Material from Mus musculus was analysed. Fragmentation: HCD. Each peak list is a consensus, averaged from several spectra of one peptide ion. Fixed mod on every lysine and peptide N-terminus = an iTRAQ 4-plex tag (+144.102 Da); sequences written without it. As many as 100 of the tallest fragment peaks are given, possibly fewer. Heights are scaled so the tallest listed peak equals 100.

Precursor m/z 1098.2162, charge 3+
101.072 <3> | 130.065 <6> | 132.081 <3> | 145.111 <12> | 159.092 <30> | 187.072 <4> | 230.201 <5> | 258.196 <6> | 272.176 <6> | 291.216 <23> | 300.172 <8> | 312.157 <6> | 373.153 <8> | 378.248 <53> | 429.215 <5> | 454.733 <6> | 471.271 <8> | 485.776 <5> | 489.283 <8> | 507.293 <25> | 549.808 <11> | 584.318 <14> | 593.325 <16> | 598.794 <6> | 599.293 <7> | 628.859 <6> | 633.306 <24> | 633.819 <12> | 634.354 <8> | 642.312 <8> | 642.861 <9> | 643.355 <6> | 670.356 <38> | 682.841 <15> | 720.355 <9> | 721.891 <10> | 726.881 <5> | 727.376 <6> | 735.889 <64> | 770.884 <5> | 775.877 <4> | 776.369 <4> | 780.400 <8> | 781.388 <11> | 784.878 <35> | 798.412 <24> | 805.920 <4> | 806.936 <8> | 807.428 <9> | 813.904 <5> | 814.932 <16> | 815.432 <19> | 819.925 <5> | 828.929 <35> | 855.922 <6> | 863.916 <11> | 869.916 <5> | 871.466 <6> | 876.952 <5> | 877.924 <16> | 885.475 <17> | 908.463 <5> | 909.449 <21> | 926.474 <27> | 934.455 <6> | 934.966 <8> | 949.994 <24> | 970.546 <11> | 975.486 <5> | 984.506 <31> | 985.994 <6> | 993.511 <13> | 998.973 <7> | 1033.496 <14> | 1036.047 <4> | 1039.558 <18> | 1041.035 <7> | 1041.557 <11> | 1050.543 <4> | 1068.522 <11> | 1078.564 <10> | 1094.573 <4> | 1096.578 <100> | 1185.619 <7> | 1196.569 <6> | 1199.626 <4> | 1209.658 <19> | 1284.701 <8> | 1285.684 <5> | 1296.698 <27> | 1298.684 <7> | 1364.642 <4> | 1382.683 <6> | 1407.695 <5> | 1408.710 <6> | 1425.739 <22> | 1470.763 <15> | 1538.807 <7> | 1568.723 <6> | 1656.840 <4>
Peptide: ISGS(ph)RTLEQSVGEWLESIGLQQYESK
Conf.: 40%
Lower-ranked matches: IS(ph)GSRTLEQSVGEWLESIGLQQYESK (30%); ISGSRT(ph)LEQSVGEWLESIGLQQYESK (25%)
From protein: Ankyrin repeat and SAM domain-containing protein 1A (Anks1a, P59672)
Protein's organism: Mus musculus
Interpreted peaks (top candidate): imm Q (101.072), intact tag (145.111), imm W (159.092), int GE (187.072), a1 (230.201), b1 (258.196), int WL-28 (272.176), y1 (291.216), int WL (300.172), int GEW (373.153), y2 (378.248), int EWL (429.215), y6-18^2 (454.733), b4-98 (471.271), b8-98^2 (485.776), y3-18 (489.283), y3 (507.293), b9-98^2 (549.808), b10-98^2 (593.325), b9^2 (598.794), b9^2 isotope (599.293), b10-18^2 (633.306), b10-18^2 isotope (633.819), b10^2 (642.312), b11-98^2 (642.861), b11-98^2 isotope (643.355), y4 (670.356), b11-18^2 (682.841), b12^2 (720.355), b13-98^2 (735.889), b13-18^2 (775.877), b13-17^2 (776.369), y5-18 (780.400), y5-17 (781.388), b13^2 (784.878), y5 (798.412), b14-98^2 (828.929), b14^2 (877.924), b15-98^2 (885.475), y6-18 (908.463), y6-17 (909.449), y6 (926.474), b15^2 (934.455), b15^2 isotope (934.966), b16-98^2 (949.994), b8-98 (970.546), b17-98^2 (993.511), b16^2 (998.973), b17-18^2 (1033.496), y7 (1039.558), b8 (1068.522), y8-18 (1078.564), y8 (1096.578), b9 (1196.569), y9 (1209.658), y10 (1296.698), b11 (1382.683), y11-17 (1408.710), y11 (1425.739), b13-98 (1470.763), y12 (1538.807), b14-98 (1656.840)